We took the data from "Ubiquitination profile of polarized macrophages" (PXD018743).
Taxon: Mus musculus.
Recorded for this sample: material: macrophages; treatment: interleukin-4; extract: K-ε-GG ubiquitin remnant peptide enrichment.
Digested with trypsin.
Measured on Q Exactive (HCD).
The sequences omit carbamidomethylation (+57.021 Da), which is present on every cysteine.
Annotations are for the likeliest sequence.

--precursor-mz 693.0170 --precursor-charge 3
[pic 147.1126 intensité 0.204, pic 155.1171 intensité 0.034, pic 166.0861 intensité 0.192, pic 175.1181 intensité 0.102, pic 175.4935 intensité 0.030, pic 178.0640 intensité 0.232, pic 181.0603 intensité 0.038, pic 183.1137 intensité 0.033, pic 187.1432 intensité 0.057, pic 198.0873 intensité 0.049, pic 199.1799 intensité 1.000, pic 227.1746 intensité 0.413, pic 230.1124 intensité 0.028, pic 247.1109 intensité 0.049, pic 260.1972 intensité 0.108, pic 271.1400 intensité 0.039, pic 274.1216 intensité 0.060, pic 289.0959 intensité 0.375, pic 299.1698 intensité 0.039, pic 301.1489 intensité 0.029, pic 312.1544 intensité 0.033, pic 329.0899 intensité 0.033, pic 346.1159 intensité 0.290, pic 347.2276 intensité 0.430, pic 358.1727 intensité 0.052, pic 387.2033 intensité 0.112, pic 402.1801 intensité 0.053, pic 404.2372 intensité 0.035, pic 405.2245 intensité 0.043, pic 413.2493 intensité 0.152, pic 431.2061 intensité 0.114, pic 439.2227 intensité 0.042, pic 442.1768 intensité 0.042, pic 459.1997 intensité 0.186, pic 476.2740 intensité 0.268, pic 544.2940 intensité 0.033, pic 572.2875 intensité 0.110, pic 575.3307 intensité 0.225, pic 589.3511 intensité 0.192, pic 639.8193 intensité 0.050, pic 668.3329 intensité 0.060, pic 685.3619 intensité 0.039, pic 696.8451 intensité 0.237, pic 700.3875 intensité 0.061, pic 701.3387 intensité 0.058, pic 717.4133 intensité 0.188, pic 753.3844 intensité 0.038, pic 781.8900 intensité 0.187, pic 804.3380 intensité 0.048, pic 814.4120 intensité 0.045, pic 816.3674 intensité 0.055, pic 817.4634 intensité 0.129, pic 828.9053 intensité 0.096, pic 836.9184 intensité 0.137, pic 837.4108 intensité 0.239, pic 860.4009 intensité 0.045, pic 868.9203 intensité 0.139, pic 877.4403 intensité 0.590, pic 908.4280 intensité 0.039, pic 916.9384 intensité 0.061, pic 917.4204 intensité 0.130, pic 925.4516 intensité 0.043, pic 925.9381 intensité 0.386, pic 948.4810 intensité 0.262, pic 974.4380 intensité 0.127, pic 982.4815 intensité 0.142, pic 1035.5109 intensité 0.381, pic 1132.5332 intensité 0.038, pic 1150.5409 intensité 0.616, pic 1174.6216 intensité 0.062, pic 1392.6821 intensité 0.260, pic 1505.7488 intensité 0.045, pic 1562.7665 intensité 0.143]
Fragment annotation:
m/z 147.1126: y1 +K
m/z 260.1972: y2 +L
m/z 347.2276: y3 +S
m/z 476.2740: y4 +E
m/z 589.3511: y5 +L
m/z 717.4133: y6 +Q
m/z 877.4403: y7 +C
m/z 439.2227: y7++
m/z 948.4810: y8 +A
m/z 1035.5109: y9 +S
m/z 1150.5409: y10 +D
m/z 1392.6821: y11 +K(+114.04)
m/z 696.8451: y11++
m/z 1505.7488: y12 +L
m/z 753.3844: y12++
m/z 1562.7665: y13 +G
m/z 781.8900: y13++
m/z 925.9381: y15++ +CQ
m/z 982.4815: y16++ +L
m/z 227.1746: b2 +IL
m/z 387.2033: b3 +C
m/z 572.2875: b5 +QG
m/z 685.3619: b6 +L
m/z 700.3875: y6-NH3
m/z 1132.5332: y10-H2O
m/z 836.9184: y14-H2O++
m/z 837.4108: y14-NH3++
m/z 916.9384: y15-H2O++
m/z 917.4204: y15-NH3++
m/z 668.3329: b6-NH3
m/z 199.1799: a2
m/z 544.2940: a5
m/z 274.1216: internal LC
m/z 289.0959: internal CQ
m/z 299.1698: internal QGL
m/z 346.1159: internal CQG
m/z 358.1727: internal K(+114.04)D
m/z 402.1801: internal LCQ
m/z 413.2493: internal GLK(+114.04)
m/z 459.1997: internal LCQG
Peptide call: ILCQGLK(+114.04)DSACQLESLK [0.99]
PTMs: a diglycine remnant of ubiquitin on K7; Calculated monoisotopic mass: 2076.0344 Da; Share of listed intensity explained: 78%; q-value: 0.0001; Source protein: Ribonuclease inhibitor (Rnh1, Q91VI7); Position in protein: 184-200; Residues whose order the peaks leave open: none